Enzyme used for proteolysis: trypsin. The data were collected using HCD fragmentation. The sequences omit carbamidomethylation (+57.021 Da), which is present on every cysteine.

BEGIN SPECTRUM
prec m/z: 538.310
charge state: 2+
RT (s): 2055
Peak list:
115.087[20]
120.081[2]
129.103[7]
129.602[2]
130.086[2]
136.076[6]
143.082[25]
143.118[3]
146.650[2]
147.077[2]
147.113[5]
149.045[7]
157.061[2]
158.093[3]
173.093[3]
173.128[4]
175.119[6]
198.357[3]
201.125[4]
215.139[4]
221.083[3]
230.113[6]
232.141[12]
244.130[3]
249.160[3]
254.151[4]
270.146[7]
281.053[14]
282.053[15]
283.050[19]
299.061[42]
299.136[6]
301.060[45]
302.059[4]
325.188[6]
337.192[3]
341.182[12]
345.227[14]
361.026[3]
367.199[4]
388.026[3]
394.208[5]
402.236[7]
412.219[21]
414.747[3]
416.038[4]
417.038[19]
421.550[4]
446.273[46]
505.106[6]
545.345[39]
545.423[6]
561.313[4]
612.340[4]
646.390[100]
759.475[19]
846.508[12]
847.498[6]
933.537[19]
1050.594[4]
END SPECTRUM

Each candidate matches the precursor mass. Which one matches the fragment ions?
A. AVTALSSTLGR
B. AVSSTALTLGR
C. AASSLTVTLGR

Best fit: C

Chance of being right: 99%
Labelled peaks:
115.087 a2
143.082 b2
158.093 y1-NH3
173.128 SL-CO internal
175.119 y1
201.125 SL internal
215.139 LT internal
230.113 b3
232.141 y2
299.136 b4-H2O
345.227 y3
412.219 b5-H2O
414.747 y8-H2O++
446.273 y4
545.345 y5
612.340 b7-H2O
646.390 y6
759.475 y7
846.508 y8
933.537 y9